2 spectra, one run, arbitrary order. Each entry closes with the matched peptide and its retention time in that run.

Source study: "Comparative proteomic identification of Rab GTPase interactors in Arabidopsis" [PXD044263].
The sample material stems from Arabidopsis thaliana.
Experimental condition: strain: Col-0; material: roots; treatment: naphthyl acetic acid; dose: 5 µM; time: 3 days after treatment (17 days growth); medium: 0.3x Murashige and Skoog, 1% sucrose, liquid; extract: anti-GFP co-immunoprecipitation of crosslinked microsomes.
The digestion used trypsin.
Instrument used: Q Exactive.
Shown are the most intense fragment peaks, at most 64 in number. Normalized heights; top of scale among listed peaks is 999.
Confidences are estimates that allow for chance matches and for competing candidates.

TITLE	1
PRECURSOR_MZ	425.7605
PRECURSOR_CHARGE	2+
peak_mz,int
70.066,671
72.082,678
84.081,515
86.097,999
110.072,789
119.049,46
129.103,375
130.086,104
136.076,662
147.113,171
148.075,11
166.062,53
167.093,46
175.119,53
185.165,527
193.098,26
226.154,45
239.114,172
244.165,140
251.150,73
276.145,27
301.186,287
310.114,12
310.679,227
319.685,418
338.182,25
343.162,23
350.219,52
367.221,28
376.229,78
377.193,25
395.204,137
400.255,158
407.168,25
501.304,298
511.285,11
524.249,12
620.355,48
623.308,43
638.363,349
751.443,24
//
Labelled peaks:
y1 +K: 147.113
y2 +P: 244.165
y3 +G: 301.186
y4 +V: 400.255
y5 +T: 501.304
y6 +H: 638.363
y6²⁺: 319.685
y7 +I: 751.443
y7²⁺: 376.229
b3 +VIH: 350.219
y1-H2O: 129.103
y1-NH3: 130.086
y2-H2O: 226.154
y6-H2O: 620.355
y6-H2O²⁺: 310.679
y7-H2O²⁺: 367.221
a2: 185.165
HT internal: 239.114
IH internal: 251.150
HTV internal: 338.182
HTVG internal: 395.204
P immonium: 70.066
V immonium: 72.082
K-NH3 immonium: 84.081
L/I immonium: 86.097
H immonium: 110.072
Ranking:
- VIHTVGPK, probability 99%
RT (min): 18.9

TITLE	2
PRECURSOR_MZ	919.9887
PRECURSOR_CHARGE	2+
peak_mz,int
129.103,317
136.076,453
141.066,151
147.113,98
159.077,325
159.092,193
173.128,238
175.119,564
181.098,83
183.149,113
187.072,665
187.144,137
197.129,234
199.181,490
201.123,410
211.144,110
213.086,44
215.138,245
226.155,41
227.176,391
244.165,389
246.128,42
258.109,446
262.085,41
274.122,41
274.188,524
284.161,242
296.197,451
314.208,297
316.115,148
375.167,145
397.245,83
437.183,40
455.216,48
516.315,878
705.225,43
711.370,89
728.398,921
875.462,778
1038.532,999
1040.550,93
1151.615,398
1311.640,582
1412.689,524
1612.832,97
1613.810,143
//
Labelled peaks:
y1 +R: 175.119
y2 +V: 274.188
y4 +LE: 516.315
y6 +PD: 728.398
y7 +F: 875.462
y8 +Y: 1038.532
y9 +L: 1151.615
y10 +C(cam): 1311.640
y11 +T: 1412.689
b2 +LL: 227.176
b3 +S: 314.208
y6-NH3: 711.370
b3-H2O: 296.197
a2: 199.181
LS-CO internal: 173.128
LT-CO internal: 187.144
LT-H2O internal: 197.129
LS internal: 201.123
PD internal: 213.086
LT internal: 215.138
C(cam)L-CO internal: 246.128
TC(cam) internal: 262.085
C(cam)L internal: 274.122
LTC(cam) internal: 375.167
C(cam)LY internal: 437.183
PDLE internal: 455.216
Y immonium: 136.076
Ranking:
- LLSLTC(cam)LYFPDLEVR, probability 99%
RT (min): 92.8